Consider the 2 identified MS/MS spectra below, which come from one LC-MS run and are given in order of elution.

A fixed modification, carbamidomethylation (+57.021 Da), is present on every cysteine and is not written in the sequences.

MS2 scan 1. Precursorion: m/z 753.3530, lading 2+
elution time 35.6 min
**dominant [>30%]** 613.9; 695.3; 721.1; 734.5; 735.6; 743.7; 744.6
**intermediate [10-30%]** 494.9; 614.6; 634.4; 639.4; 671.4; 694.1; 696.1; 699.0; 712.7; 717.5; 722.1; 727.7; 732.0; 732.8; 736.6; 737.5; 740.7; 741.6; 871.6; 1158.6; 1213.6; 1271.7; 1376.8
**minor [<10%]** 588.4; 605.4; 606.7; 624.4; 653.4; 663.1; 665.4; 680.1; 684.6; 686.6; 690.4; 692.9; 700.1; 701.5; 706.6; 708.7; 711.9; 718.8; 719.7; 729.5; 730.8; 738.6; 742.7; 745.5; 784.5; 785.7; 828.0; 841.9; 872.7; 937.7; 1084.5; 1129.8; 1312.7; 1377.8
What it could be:
1. KYEM[Oxidation]TSDTWLSK with an M+1 precursor 0.99
Peak identities: 634.4 -> y5+, 937.7 -> y8+, 1084.5 -> y9+, 1213.6 -> y10+, 1376.8 -> y11+, 871.6 -> b7+, 1158.6 -> b9+, 1271.7 -> b10+, 743.7 -> parent-H2O++, 872.7 -> b7+ 13C, 1377.8 -> y11+ 13C

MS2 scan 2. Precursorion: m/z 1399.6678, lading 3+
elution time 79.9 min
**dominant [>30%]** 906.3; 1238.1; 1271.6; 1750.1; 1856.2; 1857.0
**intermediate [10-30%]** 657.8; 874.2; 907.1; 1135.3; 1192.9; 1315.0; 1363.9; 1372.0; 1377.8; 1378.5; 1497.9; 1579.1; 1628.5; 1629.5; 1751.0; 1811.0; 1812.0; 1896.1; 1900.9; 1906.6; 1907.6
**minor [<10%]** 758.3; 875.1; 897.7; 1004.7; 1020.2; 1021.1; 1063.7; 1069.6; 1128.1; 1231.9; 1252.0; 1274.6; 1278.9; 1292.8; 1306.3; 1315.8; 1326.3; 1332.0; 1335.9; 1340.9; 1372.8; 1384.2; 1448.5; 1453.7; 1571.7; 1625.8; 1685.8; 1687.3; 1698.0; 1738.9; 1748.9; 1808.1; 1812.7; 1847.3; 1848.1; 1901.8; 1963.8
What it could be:
1. LGTITPDGADVYSYDEDDMVLDPSLAEHLSHFGIDM[Oxidation]LK with an M+1 precursor 0.85
2. anything else 0.15
Peak identities: 1063.7 -> y9+, 1811.0 -> y16+, 906.3 -> y16++, 1020.2 -> y18++, 1069.6 -> y19++, 1135.3 -> y20++, 1192.9 -> y21++, 1315.0 -> y23++, 1372.0 -> y24++, 1579.1 -> y27++, 1628.5 -> y28++, 1685.8 -> y29++, 1750.1 -> y31++, 1856.2 -> y33++, 1906.6 -> y34++, 1271.6 -> y34+++, 1698.0 -> b16+, 1812.7 -> b17+, 1377.8 -> b26++, 1812.0 -> y16+ 13C

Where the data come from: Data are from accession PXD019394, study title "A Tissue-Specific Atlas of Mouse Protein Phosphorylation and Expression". Sample from Mus musculus. Tissue protein extracts separated by SDS-PAGE (65 µg), gel slices digested in-gel with trypsin; phosphopeptides enriched by SCX fractionation and IMAC; LC-MS/MS on LTQ-Velos-Orbitrap. Sample details: run type: fraction series; material: brain; extract: whole proteome, in-gel tryptic digest; fraction: 5. Peptides were produced with trypsin as the protease. Method used for fragmentation: CID. Fragment tolerance: 0.5 m/z.